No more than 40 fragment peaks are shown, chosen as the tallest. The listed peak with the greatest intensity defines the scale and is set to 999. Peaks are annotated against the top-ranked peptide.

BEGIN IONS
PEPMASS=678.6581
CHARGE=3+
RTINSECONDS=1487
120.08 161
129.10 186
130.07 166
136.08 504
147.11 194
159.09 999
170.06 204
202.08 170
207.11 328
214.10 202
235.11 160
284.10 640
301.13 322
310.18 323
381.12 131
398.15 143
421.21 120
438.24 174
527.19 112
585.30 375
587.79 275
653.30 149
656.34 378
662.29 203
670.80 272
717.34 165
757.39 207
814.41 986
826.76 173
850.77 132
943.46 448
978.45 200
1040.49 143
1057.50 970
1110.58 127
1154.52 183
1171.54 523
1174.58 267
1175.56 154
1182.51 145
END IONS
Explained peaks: y1 147.11, y9 978.45, y11^2+ 587.79, y14^2+ 717.34, b2 202.08, y1-H2O 129.10, imm F 120.08
Best hit: NSSALQGAMPVGQFAGSHM(ox)K - 90%
PTMs: oxidation on M19
Precursor error: +3.2 ppm
Bond coverage: 5 of 19
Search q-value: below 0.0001
Species: Cellulophaga lytica

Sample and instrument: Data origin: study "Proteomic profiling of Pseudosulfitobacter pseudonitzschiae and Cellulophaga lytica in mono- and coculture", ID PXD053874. Organisms in this study: Cellulophaga lytica and Pseudosulfitobacter pseudonitzschiae. The sample: material: cells from agar colonies; medium: RMAR agar (1.2% agar). Protease for the digest: trypsin. Fragmentation by HCD; spectra measured on Orbitrap Exploris 480.